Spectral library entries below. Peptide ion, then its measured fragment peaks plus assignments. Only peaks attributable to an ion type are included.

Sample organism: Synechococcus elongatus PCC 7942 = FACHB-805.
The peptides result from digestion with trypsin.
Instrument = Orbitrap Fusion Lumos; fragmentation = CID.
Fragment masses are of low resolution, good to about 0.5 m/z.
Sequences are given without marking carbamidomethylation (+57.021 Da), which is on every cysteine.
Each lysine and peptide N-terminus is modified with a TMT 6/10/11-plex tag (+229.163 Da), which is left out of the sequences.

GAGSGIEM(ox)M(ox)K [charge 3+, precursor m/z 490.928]
262.20	76	y2 2+
335.75	999	y3 2+
376.28	772	y1
377.28	142	y1 13C
400.26	787	y4 2+
456.89	77	y5 2+
474.83	749	b8 2+
523.32	420	y2
524.31	75	y2 13C
539.40	270	b9-H2O 2+
548.35	424	b9 2+
559.31	253	b5
670.37	225	y3
671.42	91	y3 13C
672.42	927	b6
673.46	211	b6 13C
781.44	67	y4-H2O
799.51	60	y4
801.47	448	b7
802.48	124	b7 13C
Reliability: 99%